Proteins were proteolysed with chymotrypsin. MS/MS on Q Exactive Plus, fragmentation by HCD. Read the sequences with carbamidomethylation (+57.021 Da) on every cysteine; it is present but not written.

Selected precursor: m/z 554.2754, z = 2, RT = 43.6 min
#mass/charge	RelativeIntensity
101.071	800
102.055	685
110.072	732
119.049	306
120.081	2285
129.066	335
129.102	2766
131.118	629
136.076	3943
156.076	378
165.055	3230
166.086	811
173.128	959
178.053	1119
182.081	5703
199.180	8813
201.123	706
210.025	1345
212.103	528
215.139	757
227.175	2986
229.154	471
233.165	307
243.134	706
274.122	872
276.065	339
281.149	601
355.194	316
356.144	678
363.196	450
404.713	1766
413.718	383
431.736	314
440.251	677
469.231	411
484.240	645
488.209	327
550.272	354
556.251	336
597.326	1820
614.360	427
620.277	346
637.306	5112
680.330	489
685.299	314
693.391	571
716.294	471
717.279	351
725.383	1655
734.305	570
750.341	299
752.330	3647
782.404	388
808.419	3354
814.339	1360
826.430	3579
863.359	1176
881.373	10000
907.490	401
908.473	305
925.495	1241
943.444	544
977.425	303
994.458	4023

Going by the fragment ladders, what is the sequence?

Precursor: m/z 554.2754; charge: 2+; neutral mass: 1106.536 Da.

y ions in order from the C-terminus, measured from water plus a proton (19.018):
y1 166.086: +147.068 = F
y ion 550.272: +384.186 = residues left unassigned
y ion 637.306: +87.034 = S
y ion 752.330: +115.024 = D
y ion 881.373: +129.043 = E
y ion 994.458: +113.085 = L/I
From the last y ion up to MH+: 113.09 = L/I

These steps get as far as LLEDS(384.186 Da)F, leaving the gaps open. Any L could be I.

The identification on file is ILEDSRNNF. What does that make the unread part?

RNN accounts for the 384.186 gap (calc. 384.187).
Calculated mass 1106.536 Da; observed 1106.536 Da.

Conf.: 99%
Annotated peaks: imm(E) at 102.055; imm(F) at 120.081; y1 at 166.086; a2 at 199.180; LE-CO internal at 215.139; b2 at 227.175; LE internal at 243.134; EDSR internal at 488.209; y4 at 550.272; y5-NH3 at 620.277; y5 at 637.306; y6 at 752.330; y7-H2O at 863.359; y7 at 881.373; y8-NH3 at 977.425; y8 at 994.458